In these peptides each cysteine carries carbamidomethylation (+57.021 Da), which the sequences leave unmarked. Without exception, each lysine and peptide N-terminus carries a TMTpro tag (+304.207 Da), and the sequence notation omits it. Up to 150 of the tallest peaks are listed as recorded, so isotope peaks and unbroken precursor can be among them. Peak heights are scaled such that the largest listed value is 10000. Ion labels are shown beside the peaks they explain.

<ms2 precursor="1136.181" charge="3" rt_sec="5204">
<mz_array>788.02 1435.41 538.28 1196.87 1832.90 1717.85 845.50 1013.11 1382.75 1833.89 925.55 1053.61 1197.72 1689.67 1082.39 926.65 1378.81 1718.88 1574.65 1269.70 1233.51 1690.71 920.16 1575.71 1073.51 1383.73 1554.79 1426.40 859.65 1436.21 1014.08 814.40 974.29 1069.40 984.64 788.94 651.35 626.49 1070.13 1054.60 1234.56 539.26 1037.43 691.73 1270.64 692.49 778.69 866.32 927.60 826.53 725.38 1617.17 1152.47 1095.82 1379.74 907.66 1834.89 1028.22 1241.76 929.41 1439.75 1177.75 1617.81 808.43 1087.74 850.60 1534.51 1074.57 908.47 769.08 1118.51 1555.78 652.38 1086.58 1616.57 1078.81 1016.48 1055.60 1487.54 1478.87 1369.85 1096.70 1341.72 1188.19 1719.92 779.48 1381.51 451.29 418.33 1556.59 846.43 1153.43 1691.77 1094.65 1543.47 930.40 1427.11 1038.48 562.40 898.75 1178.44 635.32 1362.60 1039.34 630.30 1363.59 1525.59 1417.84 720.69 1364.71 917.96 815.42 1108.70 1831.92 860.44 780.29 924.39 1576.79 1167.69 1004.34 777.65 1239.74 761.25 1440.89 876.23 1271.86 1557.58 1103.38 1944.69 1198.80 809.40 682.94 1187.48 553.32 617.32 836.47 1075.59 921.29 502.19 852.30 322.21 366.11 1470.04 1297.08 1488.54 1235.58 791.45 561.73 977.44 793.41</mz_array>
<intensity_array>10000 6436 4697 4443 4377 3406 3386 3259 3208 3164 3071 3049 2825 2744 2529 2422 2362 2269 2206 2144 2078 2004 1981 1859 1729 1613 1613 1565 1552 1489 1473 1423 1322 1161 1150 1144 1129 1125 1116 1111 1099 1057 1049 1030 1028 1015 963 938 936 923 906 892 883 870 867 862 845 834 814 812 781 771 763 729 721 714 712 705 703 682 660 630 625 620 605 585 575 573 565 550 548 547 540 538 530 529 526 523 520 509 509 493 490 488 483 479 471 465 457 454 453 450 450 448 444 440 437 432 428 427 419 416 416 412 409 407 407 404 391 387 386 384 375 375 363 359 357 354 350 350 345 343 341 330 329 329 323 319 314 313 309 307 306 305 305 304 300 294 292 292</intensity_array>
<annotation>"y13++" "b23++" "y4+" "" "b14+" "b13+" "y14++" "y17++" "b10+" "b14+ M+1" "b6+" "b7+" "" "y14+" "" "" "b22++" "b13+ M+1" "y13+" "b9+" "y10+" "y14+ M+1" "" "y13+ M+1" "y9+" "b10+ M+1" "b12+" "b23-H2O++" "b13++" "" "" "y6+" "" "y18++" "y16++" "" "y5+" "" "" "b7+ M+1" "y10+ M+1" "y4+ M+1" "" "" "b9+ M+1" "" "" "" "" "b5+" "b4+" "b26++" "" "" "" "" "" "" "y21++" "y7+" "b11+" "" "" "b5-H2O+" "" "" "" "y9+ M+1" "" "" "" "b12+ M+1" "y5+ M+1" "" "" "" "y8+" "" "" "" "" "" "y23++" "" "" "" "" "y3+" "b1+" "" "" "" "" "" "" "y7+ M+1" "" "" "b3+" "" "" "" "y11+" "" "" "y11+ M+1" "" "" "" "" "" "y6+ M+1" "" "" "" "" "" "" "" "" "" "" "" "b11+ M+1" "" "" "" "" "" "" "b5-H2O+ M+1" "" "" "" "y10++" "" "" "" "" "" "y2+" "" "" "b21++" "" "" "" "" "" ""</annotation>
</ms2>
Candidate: LGSYTVQSELGDYDPDECGSDYISEFR (confident, 99%)
Modifications: only the fixed ones; Chemical formula: C141[13C]7H217N33[15N]2O55S; Theoretical neutral mass: 3405.5156 Da; Protein match: Band 4.1-like protein 3 (EPB41L3, Q9Y2J2); Protein's organism: Homo sapiens; Neutral mass: 3405.521 Da; Specificity: one end was not made by the enzyme

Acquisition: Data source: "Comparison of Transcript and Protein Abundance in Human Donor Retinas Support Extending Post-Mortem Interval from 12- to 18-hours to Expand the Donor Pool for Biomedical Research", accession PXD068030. The sample was prepared from Homo sapiens. Conditions of this sample: material: retina (macular punch inferior to fovea); mixed in multiplex: post-mortem interval 12 h and 18 h, 7 donors; fraction: high pH fraction 20% acetonitrile. Digestion of the proteins employed trypsin. The spectra come from Orbitrap Eclipse, and fragmentation was by CID. Fragments were measured at unit resolution, so match them within 0.5 m/z.